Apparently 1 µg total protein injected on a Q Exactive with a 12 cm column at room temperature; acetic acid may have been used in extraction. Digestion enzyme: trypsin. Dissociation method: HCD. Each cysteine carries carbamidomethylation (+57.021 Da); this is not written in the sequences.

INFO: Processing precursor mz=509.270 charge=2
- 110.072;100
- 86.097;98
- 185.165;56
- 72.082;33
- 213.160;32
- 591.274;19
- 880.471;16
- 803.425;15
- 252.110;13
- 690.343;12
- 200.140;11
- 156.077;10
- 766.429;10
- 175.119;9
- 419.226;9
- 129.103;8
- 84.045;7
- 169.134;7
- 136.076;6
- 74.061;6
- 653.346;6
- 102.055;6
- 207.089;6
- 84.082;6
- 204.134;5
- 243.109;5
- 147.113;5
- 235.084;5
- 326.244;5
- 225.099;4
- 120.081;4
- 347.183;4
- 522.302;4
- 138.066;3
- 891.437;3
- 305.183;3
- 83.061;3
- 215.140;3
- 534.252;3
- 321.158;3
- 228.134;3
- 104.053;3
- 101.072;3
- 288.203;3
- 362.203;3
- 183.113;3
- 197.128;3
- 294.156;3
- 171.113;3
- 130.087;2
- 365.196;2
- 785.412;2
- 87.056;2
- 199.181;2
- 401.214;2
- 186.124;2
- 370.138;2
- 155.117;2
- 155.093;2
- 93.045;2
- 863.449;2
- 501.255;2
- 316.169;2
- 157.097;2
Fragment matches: 175.12 -> y1, 522.30 -> y4, 653.35 -> y5, 766.43 -> y6, 880.47 -> y7, 252.11 -> b2, 365.20 -> b3, 321.16 -> y2-NH3, 863.45 -> y7-NH3, 235.08 -> b2-NH3, 347.18 -> b3-H2O, 200.14 -> int(NL-CO), 228.13 -> int(NL), 316.17 -> int(LMA), 86.10 -> imm L/I, 87.06 -> imm N, 104.05 -> imm M, 110.07 -> imm H, 136.08 -> imm Y
Candidate: HNLMAIYR (confidence 0.99)
Mods: none
Molecular formula: C45H72N14O11S
Calculated mass: 1016.5226 Da
Cleavages seen: 5 of 7
Precursor neutral mass: 1016.525 Da
Stretches of unproven order: A5-Y7